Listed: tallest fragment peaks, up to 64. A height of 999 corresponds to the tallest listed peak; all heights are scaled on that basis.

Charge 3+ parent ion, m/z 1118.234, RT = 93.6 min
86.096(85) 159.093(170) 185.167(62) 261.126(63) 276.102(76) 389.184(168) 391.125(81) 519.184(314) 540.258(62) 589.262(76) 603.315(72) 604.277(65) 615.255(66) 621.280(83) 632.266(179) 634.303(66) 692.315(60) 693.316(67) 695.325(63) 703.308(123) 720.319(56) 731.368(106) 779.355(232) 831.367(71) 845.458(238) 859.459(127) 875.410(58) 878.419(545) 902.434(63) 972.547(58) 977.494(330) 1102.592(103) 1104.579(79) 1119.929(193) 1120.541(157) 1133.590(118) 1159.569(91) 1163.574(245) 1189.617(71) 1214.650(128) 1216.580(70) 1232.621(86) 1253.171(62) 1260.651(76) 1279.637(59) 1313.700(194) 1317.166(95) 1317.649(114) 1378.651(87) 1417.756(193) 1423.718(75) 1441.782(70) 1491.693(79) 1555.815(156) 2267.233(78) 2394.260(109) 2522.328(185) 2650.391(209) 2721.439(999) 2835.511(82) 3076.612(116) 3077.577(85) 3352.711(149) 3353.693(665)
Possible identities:
1. M(ox)QDQLAQQQGAIEVLQNQVNQLKQEGLER (toss-up, 50%)
2. M(ox)QDQIAQQQGAIEVLQNQVNQLKQEGLER (toss-up, 50%)
Neutral mass: 3351.680 Da
Annotated peaks for the leading candidate:
86.096(85)[L/I immonium] 159.093(170)[none] 185.167(62)[none] 261.126(63)[none] 276.102(76)[b2] 389.184(168)[none] 391.125(81)[b3] 519.184(314)[b4] 540.258(62)[none] 589.262(76)[none] 603.315(72)[y5] 604.277(65)[a5] 615.255(66)[b5-NH3] 621.280(83)[none] 632.266(179)[b5] 634.303(66)[none] 692.315(60)[none] 693.316(67)[none] 695.325(63)[none] 703.308(123)[b6] 720.319(56)[none] 731.368(106)[y6] 779.355(232)[none] 831.367(71)[b7] 845.458(238)[none] 859.459(127)[y7] 875.410(58)[none] 878.419(545)[none] 902.434(63)[none] 972.547(58)[y8] 977.494(330)[none] 1102.592(103)[none] 1104.579(79)[none] 1119.929(193)[none] 1120.541(157)[none] 1133.590(118)[y20++] 1159.569(91)[none] 1163.574(245)[none] 1189.617(71)[none] 1214.650(128)[y10] 1216.580(70)[none] 1232.621(86)[none] 1253.171(62)[y22-NH3++] 1260.651(76)[none] 1279.637(59)[none] 1313.700(194)[y11] 1317.166(95)[y23-NH3++] 1317.649(114)[none] 1378.651(87)[none] 1417.756(193)[y25++] 1423.718(75)[none] 1441.782(70)[y12] 1491.693(79)[none] 1555.815(156)[y13] 2267.233(78)[none] 2394.260(109)[y21] 2522.328(185)[y22] 2650.391(209)[y23] 2721.439(999)[y24] 2835.511(82)[none] 3076.612(116)[none] 3077.577(85)[y27] 3352.711(149)[none] 3353.693(665)[none]

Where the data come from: The origin of the sample is Pseudomonas fluorescens. Conditions of this sample: material: cells; medium: BHI broth; time: 24 h growth; extract: whole-cell lysate, tryptic digest. Digestion protease: trypsin. For these measurements the instrument was TripleTOF 6600.